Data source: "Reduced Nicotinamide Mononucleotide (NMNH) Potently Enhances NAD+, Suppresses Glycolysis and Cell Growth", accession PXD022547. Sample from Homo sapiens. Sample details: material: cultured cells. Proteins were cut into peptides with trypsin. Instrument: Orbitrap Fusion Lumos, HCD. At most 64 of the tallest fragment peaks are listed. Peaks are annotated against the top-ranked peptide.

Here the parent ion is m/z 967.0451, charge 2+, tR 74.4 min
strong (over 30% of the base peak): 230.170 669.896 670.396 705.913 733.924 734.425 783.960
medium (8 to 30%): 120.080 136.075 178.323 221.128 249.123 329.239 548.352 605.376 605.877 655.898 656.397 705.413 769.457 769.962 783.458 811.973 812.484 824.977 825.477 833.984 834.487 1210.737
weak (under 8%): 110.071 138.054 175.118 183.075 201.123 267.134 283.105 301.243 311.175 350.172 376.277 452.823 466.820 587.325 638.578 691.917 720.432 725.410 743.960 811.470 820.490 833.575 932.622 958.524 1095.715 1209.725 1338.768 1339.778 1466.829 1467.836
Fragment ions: {"y2 +FT": 267.134, "b1 +[TMT6plex]-V": 329.239, "b3 +FK[TMT6plex]": 833.575, "b4 +V": 932.622, "b5 +Y": 1095.715, "b6 +N": 1209.725, "b6++": 605.376, "b7 +E": 1338.768, "b7++": 669.896, "b8++ +A": 705.413, "b9 +G": 1466.829, "b9++": 733.924, "b10++ +V": 783.458, "b11++ +T": 833.984, "y2-H2O": 249.123, "y3-H2O": 350.172, "b9-NH3++": 725.410, "b11-H2O++": 824.977, "b11-NH3++": 825.477, "a1": 301.243, "prec-NH3++": 958.524, "immonium F": 120.080, "immonium Y": 136.075, "cleaved tag": 230.170, "b6++ isotope": 605.877, "b7++ isotope": 670.396, "b8++ isotope": 705.913, "b9++ isotope": 734.425, "b10++ isotope": 783.960, "b11++ isotope": 834.487, "b7 isotope": 1339.778, "b9 isotope": 1467.836}
Interpretation: [TMT6plex]-VFK[TMT6plex]VYNEAGVTFT, probability 99%
PTMs: a TMT 6/10/11-plex tag on the N-terminus and a TMT 6/10/11-plex tag on K3
Formula: C86[13C]8H143N17[15N]2O24
Precursor error: -0.3 ppm
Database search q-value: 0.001
Source protein: Glutamate dehydrogenase 1, mitochondrial (GLUD1, P00367)
Organism: Homo sapiens
Neutral mass: 1932.076 Da
Order not fixed by the main ion series: F2-K3, F12-T13